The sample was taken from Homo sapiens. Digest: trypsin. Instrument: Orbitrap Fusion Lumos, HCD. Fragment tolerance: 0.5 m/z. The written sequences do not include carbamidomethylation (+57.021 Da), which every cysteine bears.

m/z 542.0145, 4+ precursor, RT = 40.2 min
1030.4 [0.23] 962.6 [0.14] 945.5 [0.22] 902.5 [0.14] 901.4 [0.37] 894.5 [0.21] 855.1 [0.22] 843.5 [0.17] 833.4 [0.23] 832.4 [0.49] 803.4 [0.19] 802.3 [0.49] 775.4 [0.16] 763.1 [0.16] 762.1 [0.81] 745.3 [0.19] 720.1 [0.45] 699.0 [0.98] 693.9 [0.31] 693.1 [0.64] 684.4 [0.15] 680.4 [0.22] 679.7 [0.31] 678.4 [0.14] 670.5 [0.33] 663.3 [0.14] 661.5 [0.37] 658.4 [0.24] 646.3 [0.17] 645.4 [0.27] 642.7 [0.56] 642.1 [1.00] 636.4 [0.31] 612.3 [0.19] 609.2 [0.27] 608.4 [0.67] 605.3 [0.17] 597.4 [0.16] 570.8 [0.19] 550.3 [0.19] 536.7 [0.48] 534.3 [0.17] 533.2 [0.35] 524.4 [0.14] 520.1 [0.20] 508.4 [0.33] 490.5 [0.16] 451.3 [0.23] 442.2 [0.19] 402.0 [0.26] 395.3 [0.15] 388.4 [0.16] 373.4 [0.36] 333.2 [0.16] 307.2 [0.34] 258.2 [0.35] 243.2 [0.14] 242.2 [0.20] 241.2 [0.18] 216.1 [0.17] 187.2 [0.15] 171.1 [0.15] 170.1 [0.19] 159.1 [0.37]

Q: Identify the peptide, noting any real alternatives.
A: AGLTNWHAGNIEVGHGMICK, confident

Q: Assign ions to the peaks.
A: 642.1 = y17+++; 699.0 = y19+++; 762.1 = y14++; 608.4 = y5; 802.3 = y7; 901.4 = y8; 159.1 = imm(W); 373.4 = y6++; 533.2 = y4-H2O; 307.2 = y2; 508.4 = y14+++; 679.7 = y18+++; 609.2 = y5 13C; 1030.4 = y9; 451.3 = y8++; 855.1 = y15++; 242.2 = b3; 745.3 = y6; 803.4 = y7 13C; 534.3 = y4-H2O 13C; 902.5 = y8 13C; 962.6 = y17++

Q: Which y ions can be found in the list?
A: y2, y5, y6, y7, y8, y9, y14, y15, y17, y18 and y19.

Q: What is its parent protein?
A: Histone-lysine N-methyltransferase SMYD1 (SMYD1, Q8NB12), residues 399 to 418.

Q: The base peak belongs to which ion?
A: The peak at m/z 642.1 is the ion y17+++, which here means the last 17 residues (TNWHAGNIEVGHGMICK), charge 3+.

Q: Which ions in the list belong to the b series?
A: b3.